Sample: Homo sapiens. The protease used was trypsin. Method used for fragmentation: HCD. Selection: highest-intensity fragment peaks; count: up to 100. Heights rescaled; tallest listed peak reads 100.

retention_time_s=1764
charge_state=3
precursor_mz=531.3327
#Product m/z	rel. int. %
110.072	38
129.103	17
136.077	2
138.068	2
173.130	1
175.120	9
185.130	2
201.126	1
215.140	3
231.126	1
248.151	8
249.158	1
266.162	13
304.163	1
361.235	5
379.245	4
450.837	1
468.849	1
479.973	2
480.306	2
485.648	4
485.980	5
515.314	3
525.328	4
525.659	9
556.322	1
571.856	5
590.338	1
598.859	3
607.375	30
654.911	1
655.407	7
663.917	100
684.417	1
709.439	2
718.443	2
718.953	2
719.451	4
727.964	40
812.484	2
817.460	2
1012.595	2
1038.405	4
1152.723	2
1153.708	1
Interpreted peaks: imm H at 110.072 | int LS-CO at 173.130 | y1 at 175.120 | int IA at 185.130 | int LS at 201.126 | b2-H2O at 248.151 | b2 at 266.162 | y2 at 304.163 | b3-H2O at 361.235 | b3 at 379.245 | y12^3 at 485.648 | y12^3 iso1 at 485.980 | y8^2 at 515.314 | precursor-H2O^3 at 525.328 | precursor-NH3^3 at 525.659 | y4-NH3 at 556.322 | y9^2 at 571.856 | y10-NH3^2 at 598.859 | y10^2 at 607.375 | y11-H2O^2 at 654.911 | y11-NH3^2 at 655.407 | y11^2 at 663.917 | y5-NH3 at 684.417 | b12^2 at 709.439 | y12-H2O^2 at 718.953 | y12-NH3^2 at 719.451 | y12^2 at 727.964 | y6-NH3 at 812.484 | y8-NH3 at 1012.595
Interpretation: HKIALSIQKLRER
Match confidence: 0.99
PTMs: none; Elemental formula: C70H126N24O18; Monoisotopic mass: 1590.9682 Da; Error: +5.1 ppm; Protein: Protein Smaug homolog 2 (SAMD4B, Q5PRF9); Residues whose order the peaks leave open: S6-R11